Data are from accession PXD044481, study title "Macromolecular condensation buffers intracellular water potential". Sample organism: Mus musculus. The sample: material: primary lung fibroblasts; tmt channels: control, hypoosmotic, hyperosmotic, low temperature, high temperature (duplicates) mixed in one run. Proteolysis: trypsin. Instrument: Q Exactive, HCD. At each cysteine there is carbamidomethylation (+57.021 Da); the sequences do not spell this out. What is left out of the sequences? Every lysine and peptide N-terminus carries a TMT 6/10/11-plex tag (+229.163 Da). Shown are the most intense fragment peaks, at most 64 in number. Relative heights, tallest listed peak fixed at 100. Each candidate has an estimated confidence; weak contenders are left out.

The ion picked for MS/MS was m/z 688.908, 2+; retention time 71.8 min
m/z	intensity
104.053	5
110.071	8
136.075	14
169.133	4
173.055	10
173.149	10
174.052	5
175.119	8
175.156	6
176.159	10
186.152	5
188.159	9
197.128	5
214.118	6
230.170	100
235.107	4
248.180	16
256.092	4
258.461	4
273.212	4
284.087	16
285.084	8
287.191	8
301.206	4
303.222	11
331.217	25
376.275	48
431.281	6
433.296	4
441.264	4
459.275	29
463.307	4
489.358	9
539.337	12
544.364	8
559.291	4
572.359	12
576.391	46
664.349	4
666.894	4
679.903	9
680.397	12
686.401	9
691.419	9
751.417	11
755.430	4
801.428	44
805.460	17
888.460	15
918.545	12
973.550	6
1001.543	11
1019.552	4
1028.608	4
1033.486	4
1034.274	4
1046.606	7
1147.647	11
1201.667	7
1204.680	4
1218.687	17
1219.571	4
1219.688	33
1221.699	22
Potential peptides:
1) TQLNDSLK (0.99)
Monoisotopic mass: 1375.8077 Da
Backbone bonds with an ion: 7 of 7
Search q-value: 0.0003
Source protein: Golgb1 protein (Golgb1, B2RWW2)
Position in protein: 3011-3018
Organism: Mus musculus
Order taken from the database: none
Interpreted peaks: 230.170 -> cleaved tag, 303.222 -> a1, 331.217 -> b1, 376.275 -> y1, 431.281 -> a2, 441.264 -> b2-H2O, 459.275 -> b2, 489.358 -> y2, 544.364 -> a3, 572.359 -> b3, 576.391 -> y3, 679.903 -> p-H2O^2, 680.397 -> p-NH3^2, 686.401 -> b4, 691.419 -> y4, 801.428 -> b5, 805.460 -> y5, 888.460 -> b6, 918.545 -> y6, 973.550 -> a7, 1001.543 -> b7, 1046.606 -> y7